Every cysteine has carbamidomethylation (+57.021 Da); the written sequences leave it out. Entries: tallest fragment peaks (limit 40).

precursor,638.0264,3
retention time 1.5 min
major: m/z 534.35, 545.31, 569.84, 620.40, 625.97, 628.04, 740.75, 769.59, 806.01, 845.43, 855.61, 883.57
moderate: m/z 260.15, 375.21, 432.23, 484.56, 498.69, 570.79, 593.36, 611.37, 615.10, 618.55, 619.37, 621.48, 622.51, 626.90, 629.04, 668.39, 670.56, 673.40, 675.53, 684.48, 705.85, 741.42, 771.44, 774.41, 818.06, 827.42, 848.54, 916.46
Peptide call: LAVGE[Methyl]ALTNIAATQIGDIK (confidence 80%) or something else (confidence 20%)
Annotated peaks: b(13)++ at 620.40; b(18)++ or b(9) at 883.57; b(16)++ at 769.59; b(11)++ at 534.35; y(5) at 545.31; y(8) at 845.43; b(12)++ at 569.84; y(4) at 432.23; y(7) at 774.41; y(9) at 916.46; b(14)++ at 684.48; b(10)++ at 498.69; y(3) at 375.21; y(6) at 673.40; b(7) at 668.39; b(17)++ or y(8)-H2O at 827.42; b(14)-H2O++ at 675.53; y(2) at 260.15; y(13)-H2O++ at 670.56

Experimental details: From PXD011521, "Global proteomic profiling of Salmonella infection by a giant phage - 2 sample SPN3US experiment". Proteins were digested with trypsin. MS/MS acquired on LTQ Orbitrap Velos. Fragment tolerance: 0.5 m/z.